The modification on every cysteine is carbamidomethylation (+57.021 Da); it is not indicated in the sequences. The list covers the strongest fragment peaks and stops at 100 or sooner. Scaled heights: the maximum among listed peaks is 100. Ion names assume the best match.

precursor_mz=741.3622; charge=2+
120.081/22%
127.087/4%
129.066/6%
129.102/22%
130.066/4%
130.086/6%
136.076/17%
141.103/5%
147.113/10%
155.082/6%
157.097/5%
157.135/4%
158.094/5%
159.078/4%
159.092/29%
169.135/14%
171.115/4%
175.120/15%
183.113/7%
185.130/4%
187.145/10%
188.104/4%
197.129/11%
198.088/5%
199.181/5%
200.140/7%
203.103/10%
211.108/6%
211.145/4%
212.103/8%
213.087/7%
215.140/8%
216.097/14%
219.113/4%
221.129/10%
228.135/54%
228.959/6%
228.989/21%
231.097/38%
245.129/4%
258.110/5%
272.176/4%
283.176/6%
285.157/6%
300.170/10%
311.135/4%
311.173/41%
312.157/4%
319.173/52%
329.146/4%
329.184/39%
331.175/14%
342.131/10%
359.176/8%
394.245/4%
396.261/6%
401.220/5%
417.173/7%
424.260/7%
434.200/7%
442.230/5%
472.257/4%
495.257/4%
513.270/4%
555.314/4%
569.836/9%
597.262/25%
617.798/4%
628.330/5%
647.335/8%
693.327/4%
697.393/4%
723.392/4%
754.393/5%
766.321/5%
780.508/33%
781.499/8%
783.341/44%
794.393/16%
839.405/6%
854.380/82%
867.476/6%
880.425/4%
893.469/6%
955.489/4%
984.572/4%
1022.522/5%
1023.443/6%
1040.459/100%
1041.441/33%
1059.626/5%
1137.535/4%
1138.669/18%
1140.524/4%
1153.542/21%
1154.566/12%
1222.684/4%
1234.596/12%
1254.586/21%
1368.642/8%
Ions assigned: [(175.12, "y1+"), (319.17, "y3+"), (434.20, "y4+"), (597.26, "y5+"), (783.34, "y6+"), (854.38, "y7+"), (1040.46, "y8+"), (1153.54, "y9+"), (1254.59, "y10+"), (1368.64, "y11+"), (228.14, "b2+"), (329.18, "b3+"), (158.09, "y1-NH3+"), (417.17, "y4-NH3+"), (766.32, "y6-NH3+"), (1023.44, "y8-NH3+"), (211.11, "b2-NH3+"), (311.17, "b3-H2O+"), (312.16, "b3-NH3+"), (424.26, "b4-H2O+"), (200.14, "a2+"), (187.15, "internal-TL-CO"), (188.10, "internal-NT-CO"), (197.13, "internal-TL-H2O"), (198.09, "internal-NT-H2O"), (215.14, "internal-TL"), (216.10, "internal-NT"), (272.18, "internal-LW-CO"), (300.17, "internal-LW"), (401.22, "internal-TLW"), (472.26, "internal-TLWA"), (136.08, "imm. Y"), (159.09, "imm. W")]
Sequence: LNTLWAWYN[Deamidated]GSR - high, 99%
Mods: deamidation on N9
Elemental formula: C69H96N18O19
Cleavages seen: 10 of 11
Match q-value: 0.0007
Precursor neutral mass: 1480.710 Da
Stretches of unproven order: G10-S11

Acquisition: The sample: organism: Metallosphaera javensis; material: whole cells; treatment: none (host monoculture). Peptides were produced with trypsin as the protease. Which instrument and fragmentation? Orbitrap Exploris 480 and HCD.